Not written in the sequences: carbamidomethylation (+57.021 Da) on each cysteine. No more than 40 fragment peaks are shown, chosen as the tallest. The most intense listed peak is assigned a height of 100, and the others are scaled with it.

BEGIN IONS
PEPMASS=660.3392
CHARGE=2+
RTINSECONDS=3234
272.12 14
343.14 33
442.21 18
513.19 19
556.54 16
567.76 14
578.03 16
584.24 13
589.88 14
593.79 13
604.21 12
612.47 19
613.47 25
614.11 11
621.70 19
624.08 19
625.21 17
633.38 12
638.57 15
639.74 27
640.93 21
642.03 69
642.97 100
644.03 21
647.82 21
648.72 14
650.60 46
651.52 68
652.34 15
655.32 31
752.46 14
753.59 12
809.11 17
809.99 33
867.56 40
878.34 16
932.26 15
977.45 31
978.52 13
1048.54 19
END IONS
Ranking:
- WYDTVAAAVAPR (near certain)
Modified residues: none
Chemical formula: C61H90N16O17
Mass error: -2.4 ppm
Share of listed intensity explained: 29%
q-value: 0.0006
Observed mass: 1318.664 Da
Residues the ladder does not order: W1-V5, P11-R12
Interpreted peaks:
272.12: y2
343.14: y3
442.21: y4
513.19: y5
584.24: y6
651.52: p-H2O++
655.32: y7
878.34: b8
977.45: b9
978.52: b9 iso1
1048.54: b10

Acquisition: The protease used was trypsin. Fragmentation was carried out by CID. Fragment tolerance: 0.5 m/z.